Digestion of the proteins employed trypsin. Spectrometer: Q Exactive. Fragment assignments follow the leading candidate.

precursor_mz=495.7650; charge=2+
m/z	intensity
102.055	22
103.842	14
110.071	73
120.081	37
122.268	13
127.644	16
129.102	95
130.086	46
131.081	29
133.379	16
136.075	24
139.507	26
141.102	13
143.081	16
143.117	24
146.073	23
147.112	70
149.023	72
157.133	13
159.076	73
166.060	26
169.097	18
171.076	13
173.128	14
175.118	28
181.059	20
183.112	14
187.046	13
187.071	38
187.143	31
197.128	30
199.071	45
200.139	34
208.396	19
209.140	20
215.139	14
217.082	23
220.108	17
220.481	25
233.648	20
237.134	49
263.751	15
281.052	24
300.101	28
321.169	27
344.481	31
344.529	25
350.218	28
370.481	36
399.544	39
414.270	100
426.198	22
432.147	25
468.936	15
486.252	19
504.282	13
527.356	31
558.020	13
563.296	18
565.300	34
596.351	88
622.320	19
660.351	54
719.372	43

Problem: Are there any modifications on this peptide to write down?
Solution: Nope.

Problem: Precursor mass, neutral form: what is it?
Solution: Result 989.515 Da; calc: (m/z − 1.00728) × 2.

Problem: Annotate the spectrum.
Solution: 147.112 is y1 | 622.320 is y5 | 719.372 is y6 | 159.076 is b2 | 129.102 is y1-H2O | 130.086 is y1-NH3 | 131.081 is a2 | 102.055 is Imm-E | 120.081 is Imm-F

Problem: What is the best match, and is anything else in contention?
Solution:
  SAIPAEQFK | 99%